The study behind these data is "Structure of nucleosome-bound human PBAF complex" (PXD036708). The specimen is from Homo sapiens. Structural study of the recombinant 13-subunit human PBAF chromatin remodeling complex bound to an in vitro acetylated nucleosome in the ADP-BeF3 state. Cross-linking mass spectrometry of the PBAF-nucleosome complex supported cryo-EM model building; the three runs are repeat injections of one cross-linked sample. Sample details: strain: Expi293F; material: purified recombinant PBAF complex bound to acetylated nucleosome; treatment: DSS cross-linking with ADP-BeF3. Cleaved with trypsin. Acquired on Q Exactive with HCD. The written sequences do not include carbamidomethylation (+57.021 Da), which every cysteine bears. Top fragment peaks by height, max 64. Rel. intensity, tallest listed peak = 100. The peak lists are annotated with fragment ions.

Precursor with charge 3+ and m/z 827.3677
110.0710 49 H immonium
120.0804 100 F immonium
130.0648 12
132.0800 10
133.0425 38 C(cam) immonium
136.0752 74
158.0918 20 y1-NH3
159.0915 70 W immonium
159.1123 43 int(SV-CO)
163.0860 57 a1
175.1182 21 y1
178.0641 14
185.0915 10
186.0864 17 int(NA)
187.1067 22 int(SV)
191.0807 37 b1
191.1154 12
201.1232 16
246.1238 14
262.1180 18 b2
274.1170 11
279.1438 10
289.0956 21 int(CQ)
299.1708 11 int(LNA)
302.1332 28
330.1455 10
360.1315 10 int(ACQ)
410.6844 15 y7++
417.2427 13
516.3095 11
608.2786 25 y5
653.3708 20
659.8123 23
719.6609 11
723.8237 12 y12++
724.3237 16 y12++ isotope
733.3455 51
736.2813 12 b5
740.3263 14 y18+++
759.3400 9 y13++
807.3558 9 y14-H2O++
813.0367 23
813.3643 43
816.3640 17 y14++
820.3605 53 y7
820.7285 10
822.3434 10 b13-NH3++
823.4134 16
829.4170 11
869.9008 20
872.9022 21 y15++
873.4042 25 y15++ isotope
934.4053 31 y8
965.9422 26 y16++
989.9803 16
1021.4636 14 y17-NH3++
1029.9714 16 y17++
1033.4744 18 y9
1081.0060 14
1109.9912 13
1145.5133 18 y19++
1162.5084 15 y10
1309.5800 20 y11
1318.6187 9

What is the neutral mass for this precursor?
2479.081 Da [(m/z − 1.00728) × 3].

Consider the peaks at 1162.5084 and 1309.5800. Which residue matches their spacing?
With a residue mass of 147.0684, phenylalanine (F) matches the gap of 147.0716.

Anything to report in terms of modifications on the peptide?
Yes. Modification(s): carbamylation on the N-terminus.

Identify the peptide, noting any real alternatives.
[Carbamyl]-FACQWLNAHFEVNPDCSVSR - probable